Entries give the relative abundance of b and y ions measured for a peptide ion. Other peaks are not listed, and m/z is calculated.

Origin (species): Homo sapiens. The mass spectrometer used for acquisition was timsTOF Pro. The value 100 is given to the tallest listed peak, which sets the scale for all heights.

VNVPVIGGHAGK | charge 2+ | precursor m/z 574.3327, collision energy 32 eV
{214.1186, 24.0} (b2)
{275.1714, 14.2} (y3)
{410.2398, 27.6} (b4)
{412.2303, 26.2} (y4)
{469.2518, 24.4} (y5)
{509.3082, 13.8} (b5)
{526.2732, 38.2} (y6)
{622.3923, 24.0} (b6)
{639.3573, 45.8} (y7)
{738.4257, 26.7} (y8)
{835.4785, 100.0} (y9)
{934.5469, 26.7} (y10)

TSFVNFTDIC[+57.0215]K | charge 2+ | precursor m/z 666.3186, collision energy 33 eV
{307.1435, 65.1} (y2)
{336.1554, 34.8} (b3)
{420.2275, 97.0} (y3)
{435.2238, 62.1} (b4)
{535.2545, 78.8} (y4)
{636.3021, 84.9} (y5)
{783.3705, 100.0} (y6)
{897.4135, 92.4} (y7)
{912.4098, 13.6} (b8)
{996.4819, 65.1} (y8)
{1143.5503, 92.4} (y9)
{1230.5823, 45.5} (y10)

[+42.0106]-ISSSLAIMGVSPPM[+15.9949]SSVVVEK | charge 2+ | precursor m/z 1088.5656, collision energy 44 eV
{660.3926, 47.6} (y6)
{1088.5657, 100.0} (y10)
{1175.5977, 22.3} (y11)
{1575.8121, 23.3} (y15)